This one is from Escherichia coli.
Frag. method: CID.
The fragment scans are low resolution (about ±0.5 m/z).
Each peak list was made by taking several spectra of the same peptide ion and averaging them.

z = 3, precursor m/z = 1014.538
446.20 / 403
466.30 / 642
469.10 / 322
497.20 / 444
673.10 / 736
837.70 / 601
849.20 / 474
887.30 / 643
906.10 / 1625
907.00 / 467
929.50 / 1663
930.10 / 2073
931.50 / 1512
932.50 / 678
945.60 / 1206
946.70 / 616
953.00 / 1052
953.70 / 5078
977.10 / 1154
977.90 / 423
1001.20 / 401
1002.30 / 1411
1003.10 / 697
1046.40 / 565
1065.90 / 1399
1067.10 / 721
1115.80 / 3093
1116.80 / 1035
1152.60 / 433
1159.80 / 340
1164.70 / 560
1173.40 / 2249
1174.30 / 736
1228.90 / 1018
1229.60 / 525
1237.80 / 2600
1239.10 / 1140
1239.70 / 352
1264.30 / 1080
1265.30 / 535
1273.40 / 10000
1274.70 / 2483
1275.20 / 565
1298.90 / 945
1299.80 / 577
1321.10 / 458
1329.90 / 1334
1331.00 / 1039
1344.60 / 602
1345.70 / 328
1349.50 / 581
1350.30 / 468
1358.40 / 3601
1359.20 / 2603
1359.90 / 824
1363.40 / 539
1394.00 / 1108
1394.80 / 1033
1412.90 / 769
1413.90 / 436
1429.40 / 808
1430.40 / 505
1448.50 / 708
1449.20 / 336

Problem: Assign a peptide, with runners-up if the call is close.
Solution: LAAAGIAEDVKISELSEGQIDTLRDEVAK, probability 99%

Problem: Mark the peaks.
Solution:
y4: 446.20
y8 2+: 466.30
b6: 497.20
y12 2+: 673.10
y15 2+: 837.70
y25 3+: 906.10
y26 3+: 929.50
y8: 931.50
y8 isotope: 932.50
y17 2+: 945.60
y28 3+: 977.10
y18 2+: 1002.30
y9: 1046.40
y19 2+: 1065.90
y20 2+: 1115.80
b12: 1152.60
y10: 1159.80
y21 2+: 1173.40
y22-H2O 2+: 1228.90
y22 2+: 1237.80
b13: 1239.70
y23-H2O 2+: 1264.30
y23 2+: 1273.40
b25 2+: 1298.90
y24 2+: 1329.90
y12: 1344.60
y12 isotope: 1345.70
y25 2+: 1358.40
b26 2+: 1363.40
y26 2+: 1394.00
b27 2+: 1412.90
y27 2+: 1429.40
b28 2+: 1448.50

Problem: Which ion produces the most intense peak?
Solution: The peak at m/z 1273.40 comes from y23 2+, that is, the last 23 residues (AEDVKISELSEGQIDTLRDEVAK), charge 2+.

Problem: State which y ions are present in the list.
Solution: y4, y8, y9, y10, y12, y15, y17, y18, y19, y20, y21, y22, y23, y24, y25, y26, y27 and y28.

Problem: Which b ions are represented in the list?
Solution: b6, b12, b13, b25, b26, b27 and b28.